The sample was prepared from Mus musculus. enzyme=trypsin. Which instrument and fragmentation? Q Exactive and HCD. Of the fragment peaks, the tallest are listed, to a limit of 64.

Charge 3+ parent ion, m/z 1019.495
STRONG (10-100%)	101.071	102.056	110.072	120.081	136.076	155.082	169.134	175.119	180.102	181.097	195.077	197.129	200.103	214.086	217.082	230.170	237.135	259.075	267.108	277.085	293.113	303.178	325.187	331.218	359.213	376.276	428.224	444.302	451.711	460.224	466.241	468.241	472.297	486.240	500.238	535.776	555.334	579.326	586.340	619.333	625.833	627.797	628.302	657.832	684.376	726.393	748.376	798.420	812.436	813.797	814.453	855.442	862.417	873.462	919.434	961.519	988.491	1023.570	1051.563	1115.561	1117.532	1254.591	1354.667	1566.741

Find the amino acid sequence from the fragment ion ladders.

Neutral mass 3055.463 Da (precursor m/z 1019.495, 3+).

y-ion ladder, read starting at the C-terminus, from H2O plus a proton (19.018):
y1 175.119: +156.101 = R
y2 303.178: +128.059 = Q
y3 466.241: +163.063 = Y
y4 579.326: +113.085 = L/I
y5 726.393: +147.067 = F
y6 873.462: +147.069 = F
y7 988.491: +115.029 = D
y8 1117.532: +129.041 = E
y9 1254.591: +137.059 = H
Gap between the last y ion and the whole peptide (MH+): 1801.88 = an unread stretch

b series, N-terminal end first, starting from the mass of a proton (1.007):
b1 359.213: +358.206 = E with the terminal +229.16
b2 472.297: +113.084 = L/I
b3 619.333: +147.036 = M(+15.99)
b4 748.376: +129.043 = E
b5 862.417: +114.041 = N
b6 919.434: +57.017 = G
b8 1115.561: +196.127 = a gap, perhaps P + V

From b 1115.561, y 1254.591 and the neutral mass: 687.33 = an unread stretch

What the steps support is (+229.16)-ELM(+15.99)ENG[gap 196.127][gap 687.33]HEDFFLYQR; they leave the rest open. Any L could be I.

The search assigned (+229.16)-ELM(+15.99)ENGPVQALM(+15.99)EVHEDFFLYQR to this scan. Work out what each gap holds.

196.127 = PV (calculated 196.121)
687.33 = QALM(+15.99)EV (calculated 687.326)
Total: 3055.462 Da calculated, 3055.463 Da from the precursor.

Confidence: high
Fragment ions: 120.081 Imm-F; 136.076 Imm-Y; 230.170 whole tag; 110.072 Imm-H; 873.462 y6; 855.442 b6-64; 175.119 y1; 359.213 b1; 169.134 internal-PV-28; 472.297 b2; 1254.591 y9; 919.434 b6; 331.218 a1; 1117.532 y8; 988.491 y7; 555.334 b3-64; 684.376 b4-64; 486.240 y7-17^2; 325.187 internal-PVQ; 466.241 y3; 277.085 internal-M(+15.99)E; 862.417 b5; 798.420 b5-64; 619.333 b3; 460.224 internal-QALM(+15.99); 197.129 internal-PV; 444.302 a2; 155.082 internal-GP; 579.326 y4; 1051.563 b8-64; 628.302 y9^2 13C; 259.075 internal-M(+15.99)E-18; 726.393 y5; 627.797 y9^2; 303.178 y2; 267.108 internal-HE; 101.071 Imm-Q; 102.056 Imm-E; 748.376 b4; 237.135 internal-VH; 1115.561 b8; 200.103 internal-QA